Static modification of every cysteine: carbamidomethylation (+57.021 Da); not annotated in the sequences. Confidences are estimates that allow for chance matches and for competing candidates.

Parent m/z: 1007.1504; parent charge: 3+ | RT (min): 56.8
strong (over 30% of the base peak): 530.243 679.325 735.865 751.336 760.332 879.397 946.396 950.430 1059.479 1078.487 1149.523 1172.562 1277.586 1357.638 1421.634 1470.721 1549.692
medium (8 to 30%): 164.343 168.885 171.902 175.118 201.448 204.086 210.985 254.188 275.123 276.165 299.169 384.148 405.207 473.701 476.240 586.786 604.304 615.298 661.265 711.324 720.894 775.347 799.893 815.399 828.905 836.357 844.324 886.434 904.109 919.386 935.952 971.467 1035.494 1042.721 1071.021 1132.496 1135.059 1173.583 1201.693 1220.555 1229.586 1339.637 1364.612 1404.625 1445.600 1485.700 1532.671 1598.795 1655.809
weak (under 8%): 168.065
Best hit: HHQEEVGELLGQIQGSGAAQAQM[+15.9949]QAETR - 0.99
Modifications: oxidation on M23 | Elemental formula: C123H199N41O46S | Precursor mass error: +2.7 ppm | Intensity explained: 87% | Bond coverage: 23 of 27 | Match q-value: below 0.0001 | Protein match: Neurofilament heavy polypeptide (NEFH, P12036) | Taxon: Homo sapiens | Measured neutral mass: 3018.429 Da
Marked peaks:
y14: 1421.634
b9(2+): 530.243
b10: 1172.562
b12: 1357.638
y15: 1549.692
y10: 1149.523
y12: 1277.586
b9: 1059.479
y8: 950.430
b8: 946.396
y9: 1078.487
b12(2+): 679.325
y7: 879.397
y6: 751.336
b13: 1470.721
b6: 760.332
b13(2+): 735.865
b18(2+): 935.952
y13: 1364.612
b11(2+): 615.298
b20(2+): 1035.494
y2: 276.165
b19(2+): 971.467
b10(2+): 586.786
b8(2+): 473.701
b14: 1598.795
y15-NH3: 1532.671
b5: 661.265
y15-CH4SO: 1485.700
y4: 476.240
y11: 1220.555
y15(2+): 775.347
b21(2+): 1071.021
b11: 1229.586
internal LGQ: 299.169
y8-CH4SO: 886.434
b2: 275.123
y14-NH3: 1404.625
b14(2+): 799.893
y7-CH4SO: 815.399
y3: 405.207
b15: 1655.809
b12-H2O: 1339.637
b22(2+): 1135.059
y14(2+): 711.324
y10-NH3: 1132.496
y5: 604.304
y1: 175.118

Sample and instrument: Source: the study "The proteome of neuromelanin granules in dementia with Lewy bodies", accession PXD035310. Source organism: Homo sapiens. Enzyme used for proteolysis: trypsin. Instrument: Orbitrap Fusion Lumos (fragmentation by HCD).